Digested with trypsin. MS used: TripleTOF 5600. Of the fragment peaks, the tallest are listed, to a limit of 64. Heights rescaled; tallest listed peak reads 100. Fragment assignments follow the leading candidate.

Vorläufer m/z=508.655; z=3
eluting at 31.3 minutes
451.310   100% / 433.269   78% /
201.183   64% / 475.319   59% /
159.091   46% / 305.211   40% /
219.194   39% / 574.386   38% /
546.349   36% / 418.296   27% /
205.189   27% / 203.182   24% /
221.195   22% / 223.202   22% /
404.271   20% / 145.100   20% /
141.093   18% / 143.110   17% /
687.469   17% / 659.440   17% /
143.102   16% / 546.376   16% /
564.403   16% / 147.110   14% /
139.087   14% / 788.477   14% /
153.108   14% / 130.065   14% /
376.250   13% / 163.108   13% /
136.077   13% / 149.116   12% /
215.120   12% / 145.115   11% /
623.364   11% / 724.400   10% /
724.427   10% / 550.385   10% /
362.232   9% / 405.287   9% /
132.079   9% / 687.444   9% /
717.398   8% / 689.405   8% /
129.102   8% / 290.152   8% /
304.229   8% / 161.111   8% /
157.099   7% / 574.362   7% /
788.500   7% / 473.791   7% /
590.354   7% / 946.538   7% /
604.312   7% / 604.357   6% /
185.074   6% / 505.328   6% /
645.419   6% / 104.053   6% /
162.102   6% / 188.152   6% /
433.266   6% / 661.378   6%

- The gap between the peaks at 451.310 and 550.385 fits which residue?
  Observed difference: 99.075. Matching residue: valine (V). Residue mass: 99.068.

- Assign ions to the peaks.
  451.31: y1, 433.27: b1, 159.09: immonium W, 305.21: whole tag, 546.35: b2, 659.44: b3, 788.48: b4, 550.39: y2, 433.27: y4++

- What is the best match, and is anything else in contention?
  [+304.2054]-QLIEWVK[+304.2054]
Confidence: 0.90

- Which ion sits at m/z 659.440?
  Ion: b3. m/z: 659.440. Corresponds to the first 3 residues (QLI), charge 1+.

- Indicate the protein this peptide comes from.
  Beta-1,3-galactosyl-O-glycosyl-glycoprotein beta-1,6-N-acetylglucosaminyltransferase 3 (GCNT3, A0ABI8A4E4), residues 317 to 323.